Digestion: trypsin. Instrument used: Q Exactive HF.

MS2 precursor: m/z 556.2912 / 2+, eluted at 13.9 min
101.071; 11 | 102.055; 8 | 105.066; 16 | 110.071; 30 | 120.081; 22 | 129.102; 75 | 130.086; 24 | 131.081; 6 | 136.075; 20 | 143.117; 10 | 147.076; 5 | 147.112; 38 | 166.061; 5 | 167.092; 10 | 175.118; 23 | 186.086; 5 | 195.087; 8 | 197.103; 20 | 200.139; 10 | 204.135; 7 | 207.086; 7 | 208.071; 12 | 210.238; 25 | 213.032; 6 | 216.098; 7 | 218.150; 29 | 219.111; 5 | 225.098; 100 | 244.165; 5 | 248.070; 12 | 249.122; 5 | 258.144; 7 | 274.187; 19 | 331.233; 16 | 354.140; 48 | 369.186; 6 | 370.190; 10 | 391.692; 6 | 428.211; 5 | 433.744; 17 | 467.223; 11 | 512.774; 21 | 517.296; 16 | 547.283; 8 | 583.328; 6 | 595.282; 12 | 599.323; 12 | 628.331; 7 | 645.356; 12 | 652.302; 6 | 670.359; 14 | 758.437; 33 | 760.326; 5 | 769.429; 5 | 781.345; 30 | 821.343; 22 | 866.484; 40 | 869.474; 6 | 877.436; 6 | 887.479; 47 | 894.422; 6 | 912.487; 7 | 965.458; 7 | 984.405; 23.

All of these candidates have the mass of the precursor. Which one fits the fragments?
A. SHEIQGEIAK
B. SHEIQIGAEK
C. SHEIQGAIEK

(A)

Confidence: almost certain
Explained peaks: 225.098 [b(2)+] | 129.102 [y(1)-H2O+] | 354.140 [b(3)+] | 887.479 [y(8)+] | 147.112 [y(1)+] | 758.437 [y(7)+] | 781.345 [b(7)+] | 110.071 [immonium H] | 218.150 [y(2)+] | 130.086 [y(1)-NH3+] | 512.774 [y(9)++] | 197.103 [a(2)+] | 331.233 [y(3)+] | 517.296 [y(5)+] | 595.282 [b(5)+] | 645.356 [y(6)+] | 467.223 [b(4)+] | 101.071 [immonium Q] | 200.139 [y(2)-H2O+] | 547.283 [prec-H2O++] | 102.055 [immonium E] | 628.331 [y(6)-NH3+] | 965.458 [b(9)+] | 207.086 [b(2)-H2O+] | 894.422 [b(8)+] | 869.474 [y(8)-H2O+] | 652.302 [b(6)+] | 186.086 [internal QG] | 428.211 [internal EIQG]